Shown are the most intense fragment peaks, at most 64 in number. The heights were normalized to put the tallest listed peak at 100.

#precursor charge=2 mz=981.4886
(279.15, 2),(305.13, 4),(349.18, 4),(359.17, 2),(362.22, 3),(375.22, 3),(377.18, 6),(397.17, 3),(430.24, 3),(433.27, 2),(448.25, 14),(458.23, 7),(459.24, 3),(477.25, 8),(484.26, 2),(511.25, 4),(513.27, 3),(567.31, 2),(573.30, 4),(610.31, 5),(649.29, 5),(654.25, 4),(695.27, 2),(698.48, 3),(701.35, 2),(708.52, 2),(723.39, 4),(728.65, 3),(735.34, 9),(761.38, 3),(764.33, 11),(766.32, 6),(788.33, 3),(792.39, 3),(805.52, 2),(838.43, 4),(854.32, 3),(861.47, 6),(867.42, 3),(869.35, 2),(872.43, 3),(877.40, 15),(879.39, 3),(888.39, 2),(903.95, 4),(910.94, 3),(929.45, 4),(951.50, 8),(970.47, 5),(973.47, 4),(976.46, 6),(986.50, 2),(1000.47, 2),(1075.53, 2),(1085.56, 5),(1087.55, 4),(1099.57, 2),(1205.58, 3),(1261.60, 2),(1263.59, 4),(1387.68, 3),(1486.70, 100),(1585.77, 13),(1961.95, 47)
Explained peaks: y3 +IDK (375.22); y5 +C[Carbamidomethyl]N (649.29); y6 +D (764.33); y7 +I (877.40); y8 +V (976.46); y9 +V (1075.53); y11 +GE (1261.60); y13 +PQ (1486.70); y14 +V (1585.77); b4 (377.18); b6 +VP (573.30); b7 +Q (701.35); b10 +GEV (986.50); b11 +V (1085.56); y13-NH3++ (735.34); b4-H2O (359.17); b5-H2O (458.23); a4 (349.18); precursor (1961.95); internal PQGEV (511.25); internal PQGEVV (610.31)
Match: ASAFVPQGEVVIDC[Carbamidomethyl]NIDK [99%]
Formula: C85H136N22O29S; Bonds covered: 10 of 17; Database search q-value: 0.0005; Measured neutral mass: 1960.963 Da

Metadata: Peptides were generated by digestion with trypsin. Acquired on timsTOF Pro.